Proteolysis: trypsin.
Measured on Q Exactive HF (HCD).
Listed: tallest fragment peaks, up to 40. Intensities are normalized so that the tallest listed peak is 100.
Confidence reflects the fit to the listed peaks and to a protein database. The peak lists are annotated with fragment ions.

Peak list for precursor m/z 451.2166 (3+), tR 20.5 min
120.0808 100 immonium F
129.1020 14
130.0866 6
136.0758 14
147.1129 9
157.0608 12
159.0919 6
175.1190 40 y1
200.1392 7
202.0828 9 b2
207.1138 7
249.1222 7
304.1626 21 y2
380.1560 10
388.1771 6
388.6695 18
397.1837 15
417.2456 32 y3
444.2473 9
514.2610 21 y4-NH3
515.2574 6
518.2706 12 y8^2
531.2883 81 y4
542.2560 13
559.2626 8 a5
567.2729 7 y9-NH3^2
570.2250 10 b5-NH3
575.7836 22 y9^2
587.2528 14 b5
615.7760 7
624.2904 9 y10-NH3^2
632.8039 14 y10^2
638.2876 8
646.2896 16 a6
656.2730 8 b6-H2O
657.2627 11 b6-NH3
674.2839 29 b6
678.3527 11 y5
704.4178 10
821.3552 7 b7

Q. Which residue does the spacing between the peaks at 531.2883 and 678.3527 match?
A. The distance between the peaks is 147.0644, which fits the residue mass of phenylalanine (F), 147.0684.

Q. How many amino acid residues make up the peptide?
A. Residue count: 11.

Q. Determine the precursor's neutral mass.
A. Neutral mass = 3 × (m/z − 1.00728) = 1350.628 Da.

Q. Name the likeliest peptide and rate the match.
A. SNDRNSFNLER - firm, 99%